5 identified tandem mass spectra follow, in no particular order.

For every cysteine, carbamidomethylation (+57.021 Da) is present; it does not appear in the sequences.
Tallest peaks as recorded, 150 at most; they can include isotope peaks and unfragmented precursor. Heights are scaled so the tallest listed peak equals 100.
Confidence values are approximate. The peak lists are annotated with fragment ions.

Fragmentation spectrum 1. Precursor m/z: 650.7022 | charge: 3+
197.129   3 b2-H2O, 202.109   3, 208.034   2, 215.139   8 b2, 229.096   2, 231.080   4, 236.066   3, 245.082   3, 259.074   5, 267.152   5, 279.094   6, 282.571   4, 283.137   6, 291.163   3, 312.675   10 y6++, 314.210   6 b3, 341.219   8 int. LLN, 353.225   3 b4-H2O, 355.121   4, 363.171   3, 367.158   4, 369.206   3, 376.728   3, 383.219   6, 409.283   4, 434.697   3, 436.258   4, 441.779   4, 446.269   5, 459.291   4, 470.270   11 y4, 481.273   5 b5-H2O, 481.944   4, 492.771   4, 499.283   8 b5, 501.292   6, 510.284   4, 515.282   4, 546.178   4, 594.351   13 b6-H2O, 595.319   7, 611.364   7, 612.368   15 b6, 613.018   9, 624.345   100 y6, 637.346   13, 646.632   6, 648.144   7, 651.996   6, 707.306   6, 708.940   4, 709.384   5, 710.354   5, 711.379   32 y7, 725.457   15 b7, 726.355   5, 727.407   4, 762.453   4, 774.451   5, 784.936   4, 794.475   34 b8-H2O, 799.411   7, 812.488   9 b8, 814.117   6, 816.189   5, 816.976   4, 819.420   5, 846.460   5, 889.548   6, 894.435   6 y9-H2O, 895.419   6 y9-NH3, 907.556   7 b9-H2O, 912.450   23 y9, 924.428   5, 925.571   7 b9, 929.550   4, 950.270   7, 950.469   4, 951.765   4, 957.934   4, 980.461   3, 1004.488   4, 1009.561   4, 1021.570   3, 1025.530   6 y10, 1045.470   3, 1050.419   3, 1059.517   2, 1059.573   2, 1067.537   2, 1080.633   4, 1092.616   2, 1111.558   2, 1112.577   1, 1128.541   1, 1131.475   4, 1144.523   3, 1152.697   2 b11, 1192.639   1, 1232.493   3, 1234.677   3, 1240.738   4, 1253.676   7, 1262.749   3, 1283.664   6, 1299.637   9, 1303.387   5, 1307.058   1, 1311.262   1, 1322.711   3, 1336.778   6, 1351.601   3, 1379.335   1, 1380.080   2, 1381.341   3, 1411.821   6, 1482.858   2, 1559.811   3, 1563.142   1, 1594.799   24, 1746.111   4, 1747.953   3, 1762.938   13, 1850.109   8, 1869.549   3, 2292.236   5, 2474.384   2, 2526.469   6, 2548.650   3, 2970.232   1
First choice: TLVGQLLSLLNSSPGPPTR
Estimated confidence: almost certain
Mods: none | Elemental formula: C86H148N24O27 | Precursor error: -5.0 ppm | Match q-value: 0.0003

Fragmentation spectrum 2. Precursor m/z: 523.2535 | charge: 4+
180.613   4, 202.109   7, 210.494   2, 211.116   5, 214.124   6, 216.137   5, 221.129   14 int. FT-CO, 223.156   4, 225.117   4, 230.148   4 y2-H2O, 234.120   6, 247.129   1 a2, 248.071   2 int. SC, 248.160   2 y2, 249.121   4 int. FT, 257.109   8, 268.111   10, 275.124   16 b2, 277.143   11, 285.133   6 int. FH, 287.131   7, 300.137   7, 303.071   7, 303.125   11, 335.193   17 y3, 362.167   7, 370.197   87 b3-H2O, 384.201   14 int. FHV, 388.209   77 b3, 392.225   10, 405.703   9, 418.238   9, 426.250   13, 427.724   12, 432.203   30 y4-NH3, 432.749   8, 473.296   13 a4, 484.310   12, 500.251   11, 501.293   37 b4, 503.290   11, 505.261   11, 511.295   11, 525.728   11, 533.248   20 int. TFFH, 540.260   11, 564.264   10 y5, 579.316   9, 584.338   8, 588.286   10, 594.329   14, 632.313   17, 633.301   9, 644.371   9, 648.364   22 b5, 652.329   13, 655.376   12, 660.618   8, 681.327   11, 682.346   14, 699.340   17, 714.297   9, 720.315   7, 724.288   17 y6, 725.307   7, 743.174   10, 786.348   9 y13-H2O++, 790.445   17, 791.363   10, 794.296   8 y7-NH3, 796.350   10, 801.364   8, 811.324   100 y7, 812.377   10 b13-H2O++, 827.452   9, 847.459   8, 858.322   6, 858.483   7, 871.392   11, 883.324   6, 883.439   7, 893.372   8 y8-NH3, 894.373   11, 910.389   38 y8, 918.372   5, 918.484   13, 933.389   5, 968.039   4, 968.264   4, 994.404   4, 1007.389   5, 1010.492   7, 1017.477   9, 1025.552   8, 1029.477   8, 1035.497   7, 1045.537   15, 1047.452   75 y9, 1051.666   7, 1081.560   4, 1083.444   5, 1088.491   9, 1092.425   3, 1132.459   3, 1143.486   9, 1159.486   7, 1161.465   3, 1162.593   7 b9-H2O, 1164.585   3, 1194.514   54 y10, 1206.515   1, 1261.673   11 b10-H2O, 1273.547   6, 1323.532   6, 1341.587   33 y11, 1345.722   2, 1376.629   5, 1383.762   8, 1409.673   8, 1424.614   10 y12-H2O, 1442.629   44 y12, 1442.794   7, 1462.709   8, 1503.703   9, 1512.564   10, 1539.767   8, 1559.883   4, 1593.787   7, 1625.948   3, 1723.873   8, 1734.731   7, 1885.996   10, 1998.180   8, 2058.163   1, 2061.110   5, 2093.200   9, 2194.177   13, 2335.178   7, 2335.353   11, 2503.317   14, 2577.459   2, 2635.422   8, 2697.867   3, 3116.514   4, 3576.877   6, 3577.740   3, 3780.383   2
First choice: HHLLFTFFHVSCDNSTK
Estimated confidence: almost certain
Mods: only the fixed ones | Elemental formula: C95H136N26O26S | Precursor error: +0.4 ppm | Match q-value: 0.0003

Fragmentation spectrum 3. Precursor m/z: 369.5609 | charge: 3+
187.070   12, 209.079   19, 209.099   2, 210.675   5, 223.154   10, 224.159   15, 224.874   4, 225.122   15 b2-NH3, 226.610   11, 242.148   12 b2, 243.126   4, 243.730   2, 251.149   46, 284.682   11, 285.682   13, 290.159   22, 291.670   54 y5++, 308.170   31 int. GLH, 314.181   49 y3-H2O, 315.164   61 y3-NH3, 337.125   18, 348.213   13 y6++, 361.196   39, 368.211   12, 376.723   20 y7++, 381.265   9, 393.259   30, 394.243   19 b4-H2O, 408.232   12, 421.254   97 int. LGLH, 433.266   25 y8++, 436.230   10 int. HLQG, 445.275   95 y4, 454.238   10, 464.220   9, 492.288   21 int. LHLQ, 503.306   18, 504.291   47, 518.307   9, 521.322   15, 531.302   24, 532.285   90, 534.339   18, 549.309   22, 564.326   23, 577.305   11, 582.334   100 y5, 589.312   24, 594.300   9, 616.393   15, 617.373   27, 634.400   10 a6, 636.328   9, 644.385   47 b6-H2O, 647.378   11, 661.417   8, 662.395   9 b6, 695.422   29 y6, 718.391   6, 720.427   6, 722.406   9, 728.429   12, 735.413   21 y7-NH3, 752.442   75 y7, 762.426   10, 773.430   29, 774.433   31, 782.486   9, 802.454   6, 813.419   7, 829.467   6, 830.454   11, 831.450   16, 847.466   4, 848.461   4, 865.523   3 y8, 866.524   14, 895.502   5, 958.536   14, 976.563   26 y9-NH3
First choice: LQLGLHLQGK
Estimated confidence: almost certain
Mods: none | Elemental formula: C50H87N15O13 | Precursor error: +0.1 ppm | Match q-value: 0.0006

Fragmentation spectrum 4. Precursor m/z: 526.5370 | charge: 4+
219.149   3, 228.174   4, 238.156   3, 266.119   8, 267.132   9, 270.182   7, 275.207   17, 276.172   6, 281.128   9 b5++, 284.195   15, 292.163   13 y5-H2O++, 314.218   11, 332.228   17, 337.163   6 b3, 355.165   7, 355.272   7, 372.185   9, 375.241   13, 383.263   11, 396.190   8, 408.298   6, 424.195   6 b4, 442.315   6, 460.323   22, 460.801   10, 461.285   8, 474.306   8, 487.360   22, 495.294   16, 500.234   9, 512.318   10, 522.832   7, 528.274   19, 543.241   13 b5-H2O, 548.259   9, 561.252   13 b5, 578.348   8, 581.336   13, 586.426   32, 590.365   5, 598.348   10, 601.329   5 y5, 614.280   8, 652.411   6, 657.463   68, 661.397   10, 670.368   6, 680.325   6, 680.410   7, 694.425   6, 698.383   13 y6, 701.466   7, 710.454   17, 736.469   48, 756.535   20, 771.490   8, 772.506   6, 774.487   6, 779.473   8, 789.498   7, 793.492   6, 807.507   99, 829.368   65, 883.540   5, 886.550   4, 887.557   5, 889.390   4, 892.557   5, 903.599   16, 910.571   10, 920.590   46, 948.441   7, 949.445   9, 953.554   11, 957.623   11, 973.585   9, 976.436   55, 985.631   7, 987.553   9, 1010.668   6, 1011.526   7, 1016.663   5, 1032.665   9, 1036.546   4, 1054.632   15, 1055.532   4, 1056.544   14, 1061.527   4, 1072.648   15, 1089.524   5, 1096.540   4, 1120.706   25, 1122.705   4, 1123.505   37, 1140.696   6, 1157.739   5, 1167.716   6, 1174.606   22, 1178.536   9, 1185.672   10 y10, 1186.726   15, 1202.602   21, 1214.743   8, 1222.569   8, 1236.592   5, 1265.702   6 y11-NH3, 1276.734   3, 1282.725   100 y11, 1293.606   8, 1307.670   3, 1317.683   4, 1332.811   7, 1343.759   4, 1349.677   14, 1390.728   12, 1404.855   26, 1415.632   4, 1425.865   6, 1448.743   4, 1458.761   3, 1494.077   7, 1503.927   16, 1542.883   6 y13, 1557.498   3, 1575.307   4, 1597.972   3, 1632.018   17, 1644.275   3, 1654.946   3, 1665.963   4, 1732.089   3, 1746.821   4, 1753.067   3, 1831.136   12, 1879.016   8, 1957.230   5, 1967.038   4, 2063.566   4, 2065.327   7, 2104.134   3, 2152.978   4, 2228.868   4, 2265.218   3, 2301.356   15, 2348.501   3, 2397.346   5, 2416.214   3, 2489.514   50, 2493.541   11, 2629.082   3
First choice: HAQSHFIPALFRPSPLER
Estimated confidence: highly likely
Mods: none | Elemental formula: C97H147N29O24 | Precursor error: +0.7 ppm | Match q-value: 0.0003

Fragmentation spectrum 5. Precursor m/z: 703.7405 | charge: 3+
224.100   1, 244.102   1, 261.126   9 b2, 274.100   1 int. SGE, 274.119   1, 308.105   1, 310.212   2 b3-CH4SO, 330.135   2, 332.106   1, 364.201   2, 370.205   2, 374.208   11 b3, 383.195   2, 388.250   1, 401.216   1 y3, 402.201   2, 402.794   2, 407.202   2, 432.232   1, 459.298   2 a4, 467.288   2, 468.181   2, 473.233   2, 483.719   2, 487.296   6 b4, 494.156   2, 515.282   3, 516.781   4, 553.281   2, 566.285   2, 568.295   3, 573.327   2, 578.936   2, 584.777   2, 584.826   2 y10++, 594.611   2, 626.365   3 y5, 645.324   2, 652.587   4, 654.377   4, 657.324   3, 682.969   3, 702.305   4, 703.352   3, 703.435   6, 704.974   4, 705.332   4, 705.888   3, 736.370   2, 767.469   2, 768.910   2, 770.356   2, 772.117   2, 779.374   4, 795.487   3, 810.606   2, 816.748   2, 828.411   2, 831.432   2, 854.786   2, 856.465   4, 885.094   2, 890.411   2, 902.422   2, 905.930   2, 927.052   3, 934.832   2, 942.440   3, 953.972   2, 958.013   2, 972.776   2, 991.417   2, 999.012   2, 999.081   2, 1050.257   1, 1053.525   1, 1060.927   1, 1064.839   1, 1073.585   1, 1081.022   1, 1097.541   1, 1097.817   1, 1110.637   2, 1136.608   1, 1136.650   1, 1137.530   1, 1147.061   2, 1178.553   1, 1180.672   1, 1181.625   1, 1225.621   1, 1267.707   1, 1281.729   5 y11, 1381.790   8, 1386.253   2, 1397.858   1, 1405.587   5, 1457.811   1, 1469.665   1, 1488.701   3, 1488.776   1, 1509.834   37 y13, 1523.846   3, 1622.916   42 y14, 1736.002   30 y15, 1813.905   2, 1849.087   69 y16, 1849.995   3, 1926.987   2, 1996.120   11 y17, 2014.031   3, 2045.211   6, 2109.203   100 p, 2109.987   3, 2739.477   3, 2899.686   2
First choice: LM(+15.99)LLLEVISGERLPKPER
Estimated confidence: almost certain
Mods: oxidation on M2 | Elemental formula: C94H165N25O27S | Precursor error: -1.5 ppm | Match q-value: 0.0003

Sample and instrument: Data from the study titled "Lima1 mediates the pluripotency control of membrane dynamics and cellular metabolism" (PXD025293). Material from Mus musculus was analysed. Proteins were digested with trypsin. The spectra were recorded on timsTOF Pro. These are deconvoluted peaks, so an ion of higher charge, the precursor included, can appear at its 1+ m/z.